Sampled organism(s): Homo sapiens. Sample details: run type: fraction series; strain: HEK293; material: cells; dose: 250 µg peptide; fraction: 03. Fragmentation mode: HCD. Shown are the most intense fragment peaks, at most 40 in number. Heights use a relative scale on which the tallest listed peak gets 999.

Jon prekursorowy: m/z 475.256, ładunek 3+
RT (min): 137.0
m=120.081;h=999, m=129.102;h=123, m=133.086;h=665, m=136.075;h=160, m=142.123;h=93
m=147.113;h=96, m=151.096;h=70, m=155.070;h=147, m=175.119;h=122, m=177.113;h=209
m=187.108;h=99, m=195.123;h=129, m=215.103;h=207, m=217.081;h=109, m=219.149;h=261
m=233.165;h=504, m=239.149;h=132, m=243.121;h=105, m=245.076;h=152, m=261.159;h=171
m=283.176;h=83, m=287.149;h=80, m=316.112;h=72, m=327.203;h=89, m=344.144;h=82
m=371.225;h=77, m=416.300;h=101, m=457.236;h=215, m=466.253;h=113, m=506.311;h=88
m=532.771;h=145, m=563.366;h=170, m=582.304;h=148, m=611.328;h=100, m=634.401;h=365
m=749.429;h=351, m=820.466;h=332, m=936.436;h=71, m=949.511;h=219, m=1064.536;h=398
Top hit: LFVDEADAFLRK
Estimated probability: 0.99
Chemical formula: C66H102N16O19
Theoretical neutral mass: 1422.7507 Da
Explained intensity: 63%
Bond coverage: 9 of 11
Neutral mass: 1422.746 Da
Matched peaks: 120.08 Imm-F, 129.10 y1-H2O, 147.11 y1, 187.11 int(VD-CO), 215.10 int(VD), 217.08 int(DE-CO), 233.17 a2, 245.08 int(DE), 261.16 b2, 316.11 int(DEA), 344.14 int(VDE), 416.30 y3, 466.25 y8-H2O++, 532.77 y9++, 563.37 y4, 582.30 y10++, 634.40 y5, 749.43 y6, 820.47 y7, 949.51 y8, 1064.54 y9